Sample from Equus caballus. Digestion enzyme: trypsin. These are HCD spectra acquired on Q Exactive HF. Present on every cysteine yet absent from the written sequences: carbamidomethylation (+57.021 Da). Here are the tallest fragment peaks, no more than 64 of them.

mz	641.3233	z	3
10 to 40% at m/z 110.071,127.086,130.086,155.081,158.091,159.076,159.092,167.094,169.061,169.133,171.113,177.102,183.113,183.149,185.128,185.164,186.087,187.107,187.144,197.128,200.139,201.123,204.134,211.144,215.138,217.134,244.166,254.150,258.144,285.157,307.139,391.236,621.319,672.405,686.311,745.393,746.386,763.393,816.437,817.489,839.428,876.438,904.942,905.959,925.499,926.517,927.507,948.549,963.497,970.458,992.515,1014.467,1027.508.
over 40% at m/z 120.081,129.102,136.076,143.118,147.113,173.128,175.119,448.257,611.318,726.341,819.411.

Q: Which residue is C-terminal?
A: Lysine, symbol K.

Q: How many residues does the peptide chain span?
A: It contains 17 residues.

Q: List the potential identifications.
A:
- LGNPTRSEDLLDYGPFK | 99%

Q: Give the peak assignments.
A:
120.081 imm F
129.102 y1-H2O
130.086 y1-NH3
136.076 imm Y
143.118 a2
147.113 y1
171.113 b2
285.157 b3
391.236 y3
448.257 y4
611.318 y5
686.311 internal PTRSED
726.341 y6
819.411 y14++
839.428 y7
876.438 y15++
904.942 y16++
970.458 b9

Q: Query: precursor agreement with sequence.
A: Expected m/z 641.3267; deviation -5.2 ppm.